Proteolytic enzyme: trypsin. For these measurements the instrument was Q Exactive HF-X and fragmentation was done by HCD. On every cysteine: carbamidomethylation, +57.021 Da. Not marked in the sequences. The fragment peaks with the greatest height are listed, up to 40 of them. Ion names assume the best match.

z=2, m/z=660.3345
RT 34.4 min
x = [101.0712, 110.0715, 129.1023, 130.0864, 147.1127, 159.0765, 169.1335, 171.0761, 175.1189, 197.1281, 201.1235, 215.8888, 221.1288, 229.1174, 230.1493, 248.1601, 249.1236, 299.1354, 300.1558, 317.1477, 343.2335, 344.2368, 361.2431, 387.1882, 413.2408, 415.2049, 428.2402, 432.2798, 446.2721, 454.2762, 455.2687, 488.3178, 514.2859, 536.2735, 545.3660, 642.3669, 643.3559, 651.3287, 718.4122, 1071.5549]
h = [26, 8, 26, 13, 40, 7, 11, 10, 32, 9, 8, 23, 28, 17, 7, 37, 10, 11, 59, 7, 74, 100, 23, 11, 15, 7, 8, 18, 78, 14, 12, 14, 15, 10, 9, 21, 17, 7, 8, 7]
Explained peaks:
- 147.1127: y1
- 718.4122: y8
- 428.2402: y9²⁺
- 1071.5549: y11
- 536.2735: y11²⁺
- 249.1236: b2
- 129.1023: y1-H2O
- 130.0864: y1-NH3
- 221.1288: a2
- 651.3287: p-H2O²⁺
- 110.0715: imm(H)
Possible peptides: {"TFTDHSGVATGVK": "high, 90%"}
Mods: none
Elemental formula: C57H90N16O20
Explained intensity: 19%
Bonds covered: 4 of 12
Observed mass: 1318.654 Da
Residues whose order the peaks leave open: T1-F2, T3-D4, S6-V12